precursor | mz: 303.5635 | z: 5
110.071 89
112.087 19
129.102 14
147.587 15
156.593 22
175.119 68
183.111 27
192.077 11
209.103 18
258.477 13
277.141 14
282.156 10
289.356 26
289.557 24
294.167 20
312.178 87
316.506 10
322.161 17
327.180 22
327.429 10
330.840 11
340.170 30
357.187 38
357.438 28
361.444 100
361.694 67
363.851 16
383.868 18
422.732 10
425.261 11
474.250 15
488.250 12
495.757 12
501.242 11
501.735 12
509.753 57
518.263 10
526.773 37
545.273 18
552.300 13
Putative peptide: AHRPPREMNIHR (secure)
Mods: none
Elemental formula: C63H104N26O16S
Calculated mass: 1512.7844 Da
Error: -2.2 ppm
Explained intensity: 48%
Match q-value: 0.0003
Residues whose order the peaks leave open: P5-E7
Assignments: imm(H) 110.07 | imm(R-17) 112.09 | y2^2+ 156.59 | y1 175.12 | b2 209.10 | b7^3+ 282.16 | y11^5+ 289.36 | y11^5+ M+1 289.56 | y2-18 294.17 | y2 312.18 | b9^3+ 363.85 | y9^3+ 383.87 | b7^2+ 422.73 | y3 425.26 | b8^2+ 488.25 | y8-17^2+ 518.26 | y8^2+ 526.77 | b9^2+ 545.27

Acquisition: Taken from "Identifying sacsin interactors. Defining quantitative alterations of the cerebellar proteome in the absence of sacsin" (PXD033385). The study's record names Homo sapiens and Mus musculus. The protease here was trypsin. Fragmentation | HCD.